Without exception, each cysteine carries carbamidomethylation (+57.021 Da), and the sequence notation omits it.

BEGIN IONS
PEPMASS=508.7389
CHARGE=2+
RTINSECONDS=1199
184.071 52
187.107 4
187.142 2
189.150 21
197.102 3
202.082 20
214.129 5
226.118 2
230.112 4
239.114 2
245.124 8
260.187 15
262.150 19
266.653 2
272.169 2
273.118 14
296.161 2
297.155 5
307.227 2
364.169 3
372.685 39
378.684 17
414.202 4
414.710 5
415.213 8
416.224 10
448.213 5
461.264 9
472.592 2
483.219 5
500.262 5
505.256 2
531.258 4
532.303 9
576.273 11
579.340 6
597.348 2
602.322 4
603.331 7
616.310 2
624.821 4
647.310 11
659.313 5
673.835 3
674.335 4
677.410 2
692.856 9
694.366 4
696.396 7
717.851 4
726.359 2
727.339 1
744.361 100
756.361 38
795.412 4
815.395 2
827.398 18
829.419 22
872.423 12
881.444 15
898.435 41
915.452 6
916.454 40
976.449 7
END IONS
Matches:
- [+43.0058]-TGAPAQADSR | 99%
Modified residues: carbamylation on the N-terminus | Calculated monoisotopic mass: 1015.4683 Da | Intensity explained: 44% | Bonds covered: 7 of 9 | Source protein: Transcription factor BTF3 (BTF3, P20290) | Location: 4-13 | Organism: Homo sapiens | Observed mass: 1015.463 Da
Peak assignments: y7+ at 744.361, b2-H2O+ at 184.071, y7++ at 372.685, b2+ at 202.082, y2+ at 262.150, b3+ at 273.118, y9+ at 872.423, y5+ at 576.273, y6+ at 647.310, a3+ at 245.124, int. PAQ at 297.155, y4+ at 448.213, int. PAQAD at 483.219, y7-NH3++ at 364.169, int. GAP at 226.118, y8+ at 815.395, y7-NH3+ at 727.339

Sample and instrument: Organism: Homo sapiens. Conditions of this sample: strain: BT-474; material: cultured breast cancer cells; extract: full proteome, hydrophilic strong anion exchange fractionation; fraction: 4. The enzyme used for digestion was trypsin. Fragmentation technique: HCD.